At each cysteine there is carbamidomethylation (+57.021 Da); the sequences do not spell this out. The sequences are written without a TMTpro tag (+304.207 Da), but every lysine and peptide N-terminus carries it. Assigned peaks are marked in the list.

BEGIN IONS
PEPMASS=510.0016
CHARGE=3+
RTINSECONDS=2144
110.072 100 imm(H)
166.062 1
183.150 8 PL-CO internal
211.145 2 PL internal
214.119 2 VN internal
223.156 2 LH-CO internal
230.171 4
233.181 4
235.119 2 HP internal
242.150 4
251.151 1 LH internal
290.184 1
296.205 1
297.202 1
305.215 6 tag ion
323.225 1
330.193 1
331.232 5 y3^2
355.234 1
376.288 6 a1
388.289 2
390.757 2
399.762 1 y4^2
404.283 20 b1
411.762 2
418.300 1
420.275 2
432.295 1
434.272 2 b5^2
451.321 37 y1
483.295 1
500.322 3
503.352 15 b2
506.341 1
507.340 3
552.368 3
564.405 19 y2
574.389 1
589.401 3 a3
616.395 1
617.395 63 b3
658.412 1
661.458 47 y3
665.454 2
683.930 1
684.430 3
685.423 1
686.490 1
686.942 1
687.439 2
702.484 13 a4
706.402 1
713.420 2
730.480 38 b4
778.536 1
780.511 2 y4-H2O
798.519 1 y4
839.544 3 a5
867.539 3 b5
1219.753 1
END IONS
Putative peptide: VVNLHPLK
How sure: 0.99
Also possible: nothing close
Formula: C59[13C]14H124N14[15N]4O16
Calculated mass: 1526.9794 Da
Mass error: +2.3 ppm
Intensity explained: 86%
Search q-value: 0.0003
Source protein: General transcription factor 3C polypeptide 1 (GTF3C1, Q12789)
Position in protein: 522-529
Species: Homo sapiens
Observed mass: 1526.983 Da
Residues whose order the peaks leave open: none

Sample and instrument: Source organism: Homo sapiens. Sample conditions: material: cells; health: childhood B cell precursor acute lymphoblastic leukemia; extract: soluble protein after heat treatment; fraction: 57. Proteolytic enzyme: trypsin. Acquisition details: instrument Q Exactive HF, fragmentation HCD.